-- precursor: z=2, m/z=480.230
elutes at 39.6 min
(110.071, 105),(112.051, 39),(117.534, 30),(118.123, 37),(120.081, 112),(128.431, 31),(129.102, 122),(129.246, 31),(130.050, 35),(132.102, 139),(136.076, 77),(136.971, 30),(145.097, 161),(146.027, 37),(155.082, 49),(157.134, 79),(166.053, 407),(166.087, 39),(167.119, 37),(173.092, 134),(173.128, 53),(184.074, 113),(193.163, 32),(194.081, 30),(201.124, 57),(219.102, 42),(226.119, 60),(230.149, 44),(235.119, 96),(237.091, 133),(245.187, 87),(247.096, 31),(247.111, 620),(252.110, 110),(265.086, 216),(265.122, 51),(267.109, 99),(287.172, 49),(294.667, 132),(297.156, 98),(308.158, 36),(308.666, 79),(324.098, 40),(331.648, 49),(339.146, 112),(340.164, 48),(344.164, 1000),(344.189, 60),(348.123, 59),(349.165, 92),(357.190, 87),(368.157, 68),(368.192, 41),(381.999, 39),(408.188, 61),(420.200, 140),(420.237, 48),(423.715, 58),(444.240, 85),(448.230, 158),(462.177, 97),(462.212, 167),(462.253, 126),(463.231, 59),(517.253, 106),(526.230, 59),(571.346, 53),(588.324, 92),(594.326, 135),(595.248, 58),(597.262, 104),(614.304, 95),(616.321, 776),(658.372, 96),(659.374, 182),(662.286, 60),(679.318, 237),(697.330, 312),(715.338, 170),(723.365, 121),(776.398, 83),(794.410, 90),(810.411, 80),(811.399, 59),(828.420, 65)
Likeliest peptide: HETILEAM[+15.9949]
Estimated confidence: good, 90%
Modifications: oxidation on M8; Formula: C40H66N10O15S; Monoisotopic mass: 958.4430 Da; Matched intensity: 17%; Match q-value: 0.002; Order not shown by the fragments: H1-E2
Explained peaks:
166.053	y1
237.091	y2
267.109	b2
368.157	b3
594.326	b5
723.365	b6
794.410	b7
173.092	y2-CH4SO
348.123	y3-H2O
463.231	b4-H2O
776.398	b7-H2O
340.164	a3
448.230	precursor-CH4SO++
110.071	imm H

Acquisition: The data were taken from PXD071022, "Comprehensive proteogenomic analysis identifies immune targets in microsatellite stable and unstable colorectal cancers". In terms of species, the sample is from Homo sapiens. Peptides analyzed as is, no protease digest. Spectra were acquired on Orbitrap Ascend.